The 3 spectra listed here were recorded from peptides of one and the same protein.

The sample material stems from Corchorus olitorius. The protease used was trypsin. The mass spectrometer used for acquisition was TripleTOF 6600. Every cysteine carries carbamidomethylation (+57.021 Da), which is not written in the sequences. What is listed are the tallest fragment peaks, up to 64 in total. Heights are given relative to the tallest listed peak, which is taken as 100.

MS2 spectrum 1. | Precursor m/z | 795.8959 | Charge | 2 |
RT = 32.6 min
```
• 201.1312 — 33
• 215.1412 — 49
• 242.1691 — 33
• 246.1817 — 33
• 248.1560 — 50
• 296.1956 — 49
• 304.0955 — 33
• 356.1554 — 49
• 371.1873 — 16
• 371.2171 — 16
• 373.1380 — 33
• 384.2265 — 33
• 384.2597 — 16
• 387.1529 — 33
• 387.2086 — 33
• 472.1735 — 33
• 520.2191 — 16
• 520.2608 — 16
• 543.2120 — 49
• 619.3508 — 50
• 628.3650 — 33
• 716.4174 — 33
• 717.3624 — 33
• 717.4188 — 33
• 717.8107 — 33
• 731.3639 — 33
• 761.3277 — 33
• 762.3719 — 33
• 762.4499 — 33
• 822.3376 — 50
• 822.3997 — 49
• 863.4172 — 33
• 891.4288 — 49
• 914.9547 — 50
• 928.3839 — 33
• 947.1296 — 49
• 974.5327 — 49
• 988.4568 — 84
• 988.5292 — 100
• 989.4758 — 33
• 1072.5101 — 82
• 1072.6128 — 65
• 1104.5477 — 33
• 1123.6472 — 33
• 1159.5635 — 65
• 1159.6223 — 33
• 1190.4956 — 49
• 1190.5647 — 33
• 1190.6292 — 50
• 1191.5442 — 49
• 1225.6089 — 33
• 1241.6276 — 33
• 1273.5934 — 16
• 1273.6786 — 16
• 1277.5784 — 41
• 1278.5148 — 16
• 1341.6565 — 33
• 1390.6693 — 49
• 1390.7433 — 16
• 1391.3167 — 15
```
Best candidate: VTLSSDPESNLDSVK, probability 0.99
Peak identities:
ion	m/z
b2	201.1312
y2	246.1817
b3-H2O	296.1956
y7	762.3719
y8	891.4288
y9	988.5292
y11	1190.5647
y12	1277.5784
y13	1390.6693

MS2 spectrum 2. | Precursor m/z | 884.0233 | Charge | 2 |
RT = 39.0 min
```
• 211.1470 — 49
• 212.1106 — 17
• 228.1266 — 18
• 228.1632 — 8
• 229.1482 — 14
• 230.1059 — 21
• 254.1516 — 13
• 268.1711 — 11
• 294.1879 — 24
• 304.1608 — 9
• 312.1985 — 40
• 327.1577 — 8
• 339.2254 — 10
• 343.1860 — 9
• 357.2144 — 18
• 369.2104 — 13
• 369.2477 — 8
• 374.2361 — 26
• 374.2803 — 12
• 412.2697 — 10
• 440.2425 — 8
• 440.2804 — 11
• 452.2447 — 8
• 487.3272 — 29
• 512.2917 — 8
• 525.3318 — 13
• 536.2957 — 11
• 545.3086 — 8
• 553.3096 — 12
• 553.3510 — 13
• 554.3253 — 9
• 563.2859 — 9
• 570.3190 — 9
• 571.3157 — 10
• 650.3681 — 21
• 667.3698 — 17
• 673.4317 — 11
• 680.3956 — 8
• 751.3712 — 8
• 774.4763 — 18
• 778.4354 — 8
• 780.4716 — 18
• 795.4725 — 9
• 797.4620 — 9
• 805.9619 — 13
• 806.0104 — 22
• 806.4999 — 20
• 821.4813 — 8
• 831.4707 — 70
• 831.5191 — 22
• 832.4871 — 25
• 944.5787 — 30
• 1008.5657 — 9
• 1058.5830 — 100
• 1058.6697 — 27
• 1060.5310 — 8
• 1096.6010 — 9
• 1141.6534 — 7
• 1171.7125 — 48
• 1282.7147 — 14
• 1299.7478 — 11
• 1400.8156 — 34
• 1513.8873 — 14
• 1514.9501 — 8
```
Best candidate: GVPLTQLNLGTSVLNIK, probability 0.99
Peak identities:
ion	m/z
internal PL	211.1470
b3	254.1516
y3-NH3	357.2144
y3	374.2361
internal PLTQ	440.2425
internal VLNI	440.2804
y4	487.3272
y12 2+	650.3681
internal PLTQLN	667.3698
y6	673.4317
y7	774.4763
y15-NH3 2+	797.4620
y15 2+	805.9619
y8	831.4707
y8 13C	832.4871
y9	944.5787
y10	1058.5830
y11	1171.7125
y12-NH3	1282.7147
y12	1299.7478
y13	1400.8156
y14	1513.8873

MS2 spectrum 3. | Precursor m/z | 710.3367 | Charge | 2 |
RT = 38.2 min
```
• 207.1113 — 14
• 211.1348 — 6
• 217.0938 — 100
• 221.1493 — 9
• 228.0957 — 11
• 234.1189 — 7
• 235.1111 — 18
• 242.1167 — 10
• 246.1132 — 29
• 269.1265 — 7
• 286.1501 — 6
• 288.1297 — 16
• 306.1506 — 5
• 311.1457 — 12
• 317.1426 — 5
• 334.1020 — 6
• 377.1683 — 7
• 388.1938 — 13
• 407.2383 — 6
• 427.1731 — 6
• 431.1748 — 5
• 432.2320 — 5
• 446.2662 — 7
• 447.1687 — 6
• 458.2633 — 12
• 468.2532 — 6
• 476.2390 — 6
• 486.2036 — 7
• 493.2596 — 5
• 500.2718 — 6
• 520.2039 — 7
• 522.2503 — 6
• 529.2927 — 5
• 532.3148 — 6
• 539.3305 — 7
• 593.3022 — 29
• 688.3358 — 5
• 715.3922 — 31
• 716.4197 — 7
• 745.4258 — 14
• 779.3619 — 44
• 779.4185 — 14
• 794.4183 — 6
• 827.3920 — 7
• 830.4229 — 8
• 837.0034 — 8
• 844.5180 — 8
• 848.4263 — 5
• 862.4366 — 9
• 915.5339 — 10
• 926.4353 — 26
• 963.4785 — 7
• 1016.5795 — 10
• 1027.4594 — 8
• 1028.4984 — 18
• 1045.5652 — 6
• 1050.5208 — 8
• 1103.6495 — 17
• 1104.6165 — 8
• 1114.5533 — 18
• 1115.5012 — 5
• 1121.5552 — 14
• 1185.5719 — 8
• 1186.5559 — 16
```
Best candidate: FSASTFWADM[Oxidation]IK, probability 0.99
Peak identities:
ion	m/z
a2	207.1113
b2-H2O	217.0938
b2	235.1111
b3-H2O	288.1297
b3	306.1506
y3	407.2383
y4-CH4SO	458.2633
y4	522.2503
y5	593.3022
y6-CH4SO	715.3922
y6	779.3619
b7	827.3920
y7	926.4353
y8	1027.4594
y9	1114.5533
y10	1185.5719
Probably mixed in: SSAASTAVSIVDAIK (2+), giving b3 246.1132, y4 446.2662, y8 844.5180, y11 1103.6495

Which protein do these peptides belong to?
Oxalate--CoA ligase (COLO4_34442, A0A1R3GKS9).

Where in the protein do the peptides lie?
VTLSSDPESNLDSVK (139-153), GVPLTQLNLGTSVLNIK (177-193), FSASTFWADMIK (238-249).

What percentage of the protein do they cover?
In residues: 44 of 522, or 8%.